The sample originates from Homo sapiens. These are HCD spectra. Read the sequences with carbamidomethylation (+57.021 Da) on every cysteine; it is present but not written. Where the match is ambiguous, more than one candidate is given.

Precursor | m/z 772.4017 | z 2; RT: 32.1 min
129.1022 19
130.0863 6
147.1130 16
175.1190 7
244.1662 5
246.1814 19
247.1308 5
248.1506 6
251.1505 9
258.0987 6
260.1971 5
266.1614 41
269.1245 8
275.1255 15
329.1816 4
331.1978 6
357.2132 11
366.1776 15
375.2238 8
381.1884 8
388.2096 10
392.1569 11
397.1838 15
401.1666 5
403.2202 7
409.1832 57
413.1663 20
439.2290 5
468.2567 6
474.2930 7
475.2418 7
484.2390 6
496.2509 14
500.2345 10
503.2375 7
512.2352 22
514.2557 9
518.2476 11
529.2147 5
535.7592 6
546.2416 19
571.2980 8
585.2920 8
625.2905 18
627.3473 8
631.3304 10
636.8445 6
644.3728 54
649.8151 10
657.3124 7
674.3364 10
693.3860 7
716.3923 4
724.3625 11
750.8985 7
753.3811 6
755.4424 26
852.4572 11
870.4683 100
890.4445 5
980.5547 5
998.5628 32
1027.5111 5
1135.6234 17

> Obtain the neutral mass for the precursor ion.
The m/z less the proton mass (1.00728), all multiplied by 2, is 1542.789 Da.

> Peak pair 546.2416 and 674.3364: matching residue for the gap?
Spacing 128.0948 -> lysine (K), residue mass 128.0950.

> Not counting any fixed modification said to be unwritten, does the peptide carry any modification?
Yes, record carbamylation on the N-terminus and deamidation on N1.

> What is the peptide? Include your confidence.
1) [Carbamyl]-N[Deamidated]IHHKPGGGQVEVK (99%)

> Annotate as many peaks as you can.
129.1022 y1-H2O; 130.0863 y1-NH3; 147.1130 y1; 246.1814 y2; 247.1308 internal-HH-CO; 251.1505 internal-IH; 266.1614 internal-HK; 269.1245 internal-PGGG; 275.1255 internal-HH; 357.2132 y3-H2O; 375.2238 y3; 381.1884 a3; 388.2096 internal-IHH; 392.1569 b3-NH3; 397.1838 internal-PGGGQ; 403.2202 internal-HHK; 409.1832 b3; 474.2930 y4; 496.2509 internal-PGGGQV; 518.2476 a4; 529.2147 b4-NH3; 535.7592 b10++; 546.2416 b4; 585.2920 b11++; 636.8445 y12++; 649.8151 b12++; 657.3124 b5-NH3; 674.3364 b5; 693.3860 y13++; 716.3923 y7; 753.3811 b6-H2O; 852.4572 y9-H2O; 870.4683 y9; 980.5547 y10-H2O; 998.5628 y10; 1135.6234 y11

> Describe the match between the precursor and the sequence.
Expected m/z 772.4024; deviation -0.9 ppm.

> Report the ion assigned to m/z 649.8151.
The peak at m/z 649.8151 is assigned to b12++, which represents the first 12 residues (NIHHKPGGGQVE), charge 2+.

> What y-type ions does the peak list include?
y1, y2, y3, y4, y7, y9, y10, y11, y12 and y13.

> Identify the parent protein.
Microtubule-associated protein tau (MAPT, P10636), residues 644 to 657.